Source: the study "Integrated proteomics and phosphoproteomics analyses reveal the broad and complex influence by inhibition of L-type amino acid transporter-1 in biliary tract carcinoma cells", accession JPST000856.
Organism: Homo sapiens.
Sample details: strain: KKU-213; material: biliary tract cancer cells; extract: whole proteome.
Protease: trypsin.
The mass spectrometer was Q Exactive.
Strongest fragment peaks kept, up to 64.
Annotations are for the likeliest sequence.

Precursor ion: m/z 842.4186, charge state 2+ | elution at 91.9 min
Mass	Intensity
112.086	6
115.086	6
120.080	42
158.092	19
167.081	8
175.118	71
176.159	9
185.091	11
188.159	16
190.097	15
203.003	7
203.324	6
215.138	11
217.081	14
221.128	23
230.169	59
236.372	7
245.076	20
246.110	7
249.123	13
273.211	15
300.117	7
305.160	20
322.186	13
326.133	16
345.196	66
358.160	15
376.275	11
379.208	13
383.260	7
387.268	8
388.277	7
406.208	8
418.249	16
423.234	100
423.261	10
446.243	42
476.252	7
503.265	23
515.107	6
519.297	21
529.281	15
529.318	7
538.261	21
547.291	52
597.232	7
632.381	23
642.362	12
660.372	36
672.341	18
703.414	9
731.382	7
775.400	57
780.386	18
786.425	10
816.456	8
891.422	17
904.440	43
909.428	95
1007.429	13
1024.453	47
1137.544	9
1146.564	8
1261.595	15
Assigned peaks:
m/z 175.118: y1+ +R
m/z 322.186: y2+ +F
m/z 423.234: y3+ +T
m/z 538.261: y4+ +D
m/z 780.386: y6+ +IE
m/z 909.428: y7+ +E
m/z 1024.453: y8+ +N(deam)
m/z 1137.544: y9+ +I
m/z 345.196: b1+ +(tmt)-D
m/z 446.243: b2+ +T
m/z 547.291: b3+ +T
m/z 660.372: b4+ +I
m/z 775.400: b5+ +N(deam)
m/z 904.440: b6+ +E
m/z 1146.564: b8+ +IE
m/z 1261.595: b9+ +D
m/z 158.092: y1-NH3+
m/z 305.160: y2-NH3+
m/z 406.208: y3-NH3+
m/z 891.422: y7-H2O+
m/z 1007.429: y8-NH3+
m/z 529.281: b3-H2O+
m/z 642.362: b4-H2O+
m/z 418.249: a2+
m/z 519.297: a3+
m/z 632.381: a4+
m/z 215.138: internal-TI
m/z 217.081: internal-DT
m/z 221.128: internal-TF-CO
m/z 245.076: internal-N(deam)E
m/z 249.123: internal-TF
m/z 358.160: internal-IN(deam)E
m/z 112.086: immonium R-NH3
m/z 120.080: immonium F
m/z 230.169: intact tag
Possible peptides:
1) (tmt)-DTTIN(deam)EIEDTFR, 99%
Error: +1.5 ppm; Backbone bonds with an ion: 10 of 11; Protein's organism: Homo sapiens; Residues whose order the peaks leave open: I7-E8